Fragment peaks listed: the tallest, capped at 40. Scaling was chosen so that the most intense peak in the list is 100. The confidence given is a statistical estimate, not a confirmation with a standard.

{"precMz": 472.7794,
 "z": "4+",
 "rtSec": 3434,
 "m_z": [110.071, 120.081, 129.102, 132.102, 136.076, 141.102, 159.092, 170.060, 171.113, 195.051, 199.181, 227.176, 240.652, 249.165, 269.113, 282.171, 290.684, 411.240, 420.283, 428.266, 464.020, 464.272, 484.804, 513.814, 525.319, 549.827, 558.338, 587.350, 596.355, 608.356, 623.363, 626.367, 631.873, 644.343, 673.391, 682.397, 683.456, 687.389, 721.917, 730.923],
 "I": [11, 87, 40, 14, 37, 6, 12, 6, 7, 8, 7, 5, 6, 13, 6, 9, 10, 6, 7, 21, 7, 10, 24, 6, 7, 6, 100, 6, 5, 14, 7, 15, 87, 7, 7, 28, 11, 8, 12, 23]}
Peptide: KLWPTFFERPLVRKA (0.99)
Modifications: none
Theoretical neutral mass: 1887.0883 Da
Precursor error: +0.1 ppm
Bonds covered: 7 of 14
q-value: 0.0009
Protein match: Aldo-keto reductase family 1 member B10 (AKR1B10, O60218)
Protein's organism: Homo sapiens
Annotation: 558.338 [y9++], 631.873 [y10++], 120.081 [Imm-F], 682.397 [y11++], 484.804 [y8++], 730.923 [y12++], 428.266 [b3], 626.367 [b5], 608.356 [b5-H2O], 159.092 [Imm-W], 721.917 [y12-H2O++], 683.456 [y6], 420.283 [y7++], 673.391 [y11-H2O++], 623.363 [y10-NH3++], 525.319 [b4], 549.827 [y9-NH3++], 411.240 [b3-NH3]

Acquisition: Species in the dataset: Escherichia coli and Homo sapiens. Protease: none. Spectra were recorded on Orbitrap Exploris 480 using HCD fragmentation.